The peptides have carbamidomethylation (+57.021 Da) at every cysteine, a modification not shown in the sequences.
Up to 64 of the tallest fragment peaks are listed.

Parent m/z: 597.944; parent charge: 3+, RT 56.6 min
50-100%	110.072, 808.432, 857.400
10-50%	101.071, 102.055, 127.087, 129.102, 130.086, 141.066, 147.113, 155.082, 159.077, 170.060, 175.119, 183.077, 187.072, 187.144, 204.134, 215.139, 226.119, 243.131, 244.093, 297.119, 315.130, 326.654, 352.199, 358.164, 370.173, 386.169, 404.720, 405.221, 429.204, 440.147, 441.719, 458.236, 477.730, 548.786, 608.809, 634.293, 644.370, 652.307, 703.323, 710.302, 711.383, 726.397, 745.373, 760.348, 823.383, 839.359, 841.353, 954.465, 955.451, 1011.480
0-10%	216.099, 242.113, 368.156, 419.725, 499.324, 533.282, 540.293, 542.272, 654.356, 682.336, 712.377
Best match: GEPGSAGPQGPPGPSGEEGK, probable
Mods: none; Chemical formula: C74H114N22O30; Monoisotopic mass: 1790.8071 Da; Share of listed intensity explained: 28%; Taxon: Homo sapiens; Neutral mass: 1790.810 Da
Ions assigned: Q immonium (101.07); E immonium (102.06); y1-H2O (129.10); y1-NH3 (130.09); y1 (147.11); a2 (159.08); b2 (187.07); y2 (204.13); internal GSA (216.10); internal AGP (226.12); internal PGS (242.11); internal PGSAG (370.17); y9(2+) (429.20); y10(2+) (477.73); y7 (703.32); y8 (760.35); y9 (857.40); y11 (1011.48)

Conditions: organism=Homo sapiens. Conditions of this sample: material: cell line; strain: IOSE7576. The protease here was trypsin. For these spectra the fragmentation method was HCD.